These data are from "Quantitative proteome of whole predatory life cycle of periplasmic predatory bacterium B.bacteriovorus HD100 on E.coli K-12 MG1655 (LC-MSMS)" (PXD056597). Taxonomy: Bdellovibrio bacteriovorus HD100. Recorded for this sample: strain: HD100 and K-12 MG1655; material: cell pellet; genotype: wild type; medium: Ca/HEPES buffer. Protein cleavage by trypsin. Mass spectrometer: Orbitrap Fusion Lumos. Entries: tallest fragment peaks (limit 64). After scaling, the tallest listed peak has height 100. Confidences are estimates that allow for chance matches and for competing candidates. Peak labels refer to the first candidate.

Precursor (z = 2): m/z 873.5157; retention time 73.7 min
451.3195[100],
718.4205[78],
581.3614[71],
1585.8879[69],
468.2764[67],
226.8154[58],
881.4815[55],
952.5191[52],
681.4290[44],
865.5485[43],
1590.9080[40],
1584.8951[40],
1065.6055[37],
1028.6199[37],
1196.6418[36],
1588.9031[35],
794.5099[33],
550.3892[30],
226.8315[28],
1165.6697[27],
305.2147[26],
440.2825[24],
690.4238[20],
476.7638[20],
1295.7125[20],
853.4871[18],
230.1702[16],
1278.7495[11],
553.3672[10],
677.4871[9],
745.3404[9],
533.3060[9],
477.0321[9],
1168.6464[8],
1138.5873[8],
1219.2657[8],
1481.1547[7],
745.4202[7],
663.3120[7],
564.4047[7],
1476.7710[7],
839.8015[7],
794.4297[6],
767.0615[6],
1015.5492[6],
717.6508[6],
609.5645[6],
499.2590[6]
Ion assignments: 305.2147 = whole tag, 440.2825 = a_1, 451.3195 = y_1, 468.2764 = b_1, 476.7638 = b_5^2+, 533.3060 = b_6^2+, 550.3892 = y_2, 553.3672 = a_2, 581.3614 = b_2, 681.4290 = y_3, 690.4238 = a_3, 718.4205 = b_3, 794.5099 = y_4, 853.4871 = a_4, 865.5485 = y_5, 881.4815 = b_4, 952.5191 = b_5, 1028.6199 = y_6, 1065.6055 = b_6, 1165.6697 = y_7, 1168.6464 = a_7, 1196.6418 = b_7, 1278.7495 = y_8, 1295.7125 = b_8
Peptide call: [TMTpro]-YLHYALMVK[TMTpro]
Certainty: confident, 99%
Not ruled out: n/a
Formula: C71[13C]14H134N14[15N]4O18S; Theoretical neutral mass: 1745.0195 Da; Precursor error: -1.5 ppm; Share of listed intensity explained: 68%; Neutral mass: 1745.017 Da